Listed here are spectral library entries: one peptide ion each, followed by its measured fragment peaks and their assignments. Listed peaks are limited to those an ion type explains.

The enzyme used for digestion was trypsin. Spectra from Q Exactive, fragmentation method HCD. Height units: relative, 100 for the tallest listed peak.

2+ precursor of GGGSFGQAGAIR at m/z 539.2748
84.045 8 imm Q-NH3
86.097 74 imm L/I
101.071 11 imm Q
115.050 13 b2
120.081 37 imm F
157.133 14 int. AI-CO
158.091 7 y1-NH3
172.071 13 b3
175.119 22 y1
185.128 15 int. AI
205.096 7 int. FG
241.091 15 b4-H2O
259.104 13 b4
288.204 11 y2
416.263 25 y4
487.297 46 y5
615.357 18 y6
655.344 7 y7-NH3
672.378 100 y7
819.444 36 y8
963.490 9 y10
Posterior probability: 99%

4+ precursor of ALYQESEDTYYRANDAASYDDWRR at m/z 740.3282
217.081 5 int. ES
258.107 6 int. QE
259.152 47 y3^2
292.128 31 int. YQ
316.665 28 y4^2
348.191 7 b3
421.169 8 int. YQE
499.225 5 y7^2
517.300 8 y3
534.746 4 y8^2
570.263 44 y9^2
586.933 4 y14^3
615.299 5 y4-NH3
632.326 9 y4
641.287 4 y15^3
674.971 38 y16^3
713.312 18 y17^3
720.315 3 y12^2
756.325 13 y18^3
785.337 74 y19^3
789.855 4 y13-NH3^2
828.351 100 y20^3
871.037 40 y21^3
893.386 4 y6-NH3
925.394 50 y22^3
952.912 4 y15-NH3^2
980.419 5 y7-NH3
1003.442 6 y16-NH3^2
1011.952 5 y16^2
1051.448 4 y8-NH3
1060.959 7 y17-NH3^2
1069.470 4 y17^2
1168.992 5 y19-NH3^2
1177.498 4 y19^2
1233.508 5 y20-NH3^2
Posterior probability: 99%

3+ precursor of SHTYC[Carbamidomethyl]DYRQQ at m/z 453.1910
101.071 13 imm Q
110.071 11 imm H
112.087 5 imm R-NH3
130.050 18 y1-NH3
133.043 33 imm C(cam)
136.076 100 imm Y
147.076 14 y1
197.103 5 a2
225.098 94 b2
257.125 7 y2-H2O
258.108 7 y2-NH3
276.063 5 int. C[Carbamidomethyl]D
308.135 21 b3-H2O
320.171 6 int. YR
326.145 43 b3
414.210 22 y3-NH3
431.237 32 y3
435.197 5 int. DYR
461.213 7 a4
471.198 17 b4-H2O
489.211 19 b4
533.212 6 b8-H2O^2
542.223 7 b8^2
558.232 10 y8-H2O^2
577.275 22 y4-NH3
594.300 43 y4
692.299 15 y5-NH3
709.326 21 y5
746.261 6 b6-H2O
764.266 10 b6
Posterior probability: 99%